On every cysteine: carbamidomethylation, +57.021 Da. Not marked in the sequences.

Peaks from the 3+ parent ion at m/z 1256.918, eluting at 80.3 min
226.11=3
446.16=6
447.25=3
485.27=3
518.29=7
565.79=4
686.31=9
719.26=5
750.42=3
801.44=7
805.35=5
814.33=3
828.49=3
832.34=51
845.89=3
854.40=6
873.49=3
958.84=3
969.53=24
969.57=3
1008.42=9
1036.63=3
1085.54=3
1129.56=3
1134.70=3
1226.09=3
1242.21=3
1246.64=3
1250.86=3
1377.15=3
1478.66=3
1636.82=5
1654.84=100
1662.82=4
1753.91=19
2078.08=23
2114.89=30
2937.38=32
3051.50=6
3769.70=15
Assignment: DSGWSGEIPTCEEGGEPQVVPVEVTCPAPSVANSVK (90%)
Modifications: only the fixed ones; Chemical formula: C160H250N42O59S2; Intensity explained: 78%; Bonds covered: 11 of 35; Protein: Sushi, von Willebrand factor type A, EGF and pentraxin domain-containing protein 1-like (si:ch73-217n20.1, A0A674E0J9); Location: 132-167
Interpreted peaks:
- y4, 447.25
- y5, 518.29
- y8, 801.44
- y10, 969.53
- y10++, 485.27
- y11, 1129.56
- y16, 1654.84
- y17, 1753.91
- y20, 2078.08
- y28, 2937.38
- b4, 446.16
- b7, 719.26
- b8, 832.34
- b20, 2114.89
- y16-H2O, 1636.82
- b8-H2O, 814.33
- internal-PVEVTC, 686.31

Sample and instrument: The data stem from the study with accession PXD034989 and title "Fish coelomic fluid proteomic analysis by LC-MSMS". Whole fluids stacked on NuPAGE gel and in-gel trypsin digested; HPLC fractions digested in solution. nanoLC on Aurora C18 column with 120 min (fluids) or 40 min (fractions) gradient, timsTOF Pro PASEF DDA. Proteins were subjected to digestion with trypsin. Note that the instrument was timsTOF Pro.